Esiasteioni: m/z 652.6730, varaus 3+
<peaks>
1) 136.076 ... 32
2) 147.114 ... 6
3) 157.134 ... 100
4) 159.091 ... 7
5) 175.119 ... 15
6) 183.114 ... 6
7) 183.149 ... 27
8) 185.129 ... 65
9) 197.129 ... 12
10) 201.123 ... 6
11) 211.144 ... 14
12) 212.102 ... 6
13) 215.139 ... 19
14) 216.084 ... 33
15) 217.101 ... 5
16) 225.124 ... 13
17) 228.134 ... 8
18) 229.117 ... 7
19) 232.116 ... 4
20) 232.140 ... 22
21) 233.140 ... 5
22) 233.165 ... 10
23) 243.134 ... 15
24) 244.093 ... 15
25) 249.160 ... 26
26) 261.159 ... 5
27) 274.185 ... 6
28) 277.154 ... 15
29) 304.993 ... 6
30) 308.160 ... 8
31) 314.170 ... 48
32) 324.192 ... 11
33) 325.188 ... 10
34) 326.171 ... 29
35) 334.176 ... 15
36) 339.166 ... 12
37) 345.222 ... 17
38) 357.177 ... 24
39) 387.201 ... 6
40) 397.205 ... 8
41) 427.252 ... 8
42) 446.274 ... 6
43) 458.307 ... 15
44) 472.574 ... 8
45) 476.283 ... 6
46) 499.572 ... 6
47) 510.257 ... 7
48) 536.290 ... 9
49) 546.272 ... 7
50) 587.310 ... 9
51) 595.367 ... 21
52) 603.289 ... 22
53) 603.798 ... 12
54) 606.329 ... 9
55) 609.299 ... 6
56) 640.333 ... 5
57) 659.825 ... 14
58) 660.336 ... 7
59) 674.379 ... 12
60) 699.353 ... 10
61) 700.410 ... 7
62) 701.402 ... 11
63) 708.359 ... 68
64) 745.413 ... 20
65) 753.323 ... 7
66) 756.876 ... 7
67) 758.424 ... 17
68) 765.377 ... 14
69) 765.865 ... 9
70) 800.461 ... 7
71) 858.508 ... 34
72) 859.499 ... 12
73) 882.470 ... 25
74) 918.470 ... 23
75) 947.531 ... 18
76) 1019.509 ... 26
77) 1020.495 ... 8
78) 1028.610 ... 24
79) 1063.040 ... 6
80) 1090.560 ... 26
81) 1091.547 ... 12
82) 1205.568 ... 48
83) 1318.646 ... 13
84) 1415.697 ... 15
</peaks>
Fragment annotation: 175.119 y1, 232.140 y2, 345.222 y3, 458.307 y4, 595.367 y5, 758.424 y6, 918.470 y7, 1019.509 y8, 510.257 y8^2, 1090.560 y9, 1205.568 y10, 603.289 y10^2, 1318.646 y11, 659.825 y11^2, 1415.697 y12, 708.359 y12^2, 765.377 y13^2, 185.129 b2, 314.170 b3, 427.252 b4, 699.353 y12-H2O^2, 756.876 y13-NH3^2, 157.134 a2, 183.149 PL-CO internal, 201.123 LD-CO internal, 211.144 PL internal, 212.102 NP internal, 215.139 IE-CO internal, 225.124 IE-H2O internal, 228.134 LN internal, 229.117 LD internal, 243.134 IE internal, 325.188 LNP internal, 326.171 PLD internal, 339.166 ELN-H2O internal, 357.177 ELN internal, 397.205 PLDA internal, 136.076 Imm-Y
Possible peptides:
1. AIELNPLDATC[Carbamidomethyl]YHLLGR (prob. 99%)
Formula: C86H138N24O26S; Precursor mass error: +1.9 ppm; Bonds covered: 15 of 16; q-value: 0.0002; Neutral mass: 1954.997 Da

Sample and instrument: Cleavage enzyme: trypsin. The peptide ions were fragmented by HCD; the mass spectrometer was Q Exactive HF-X.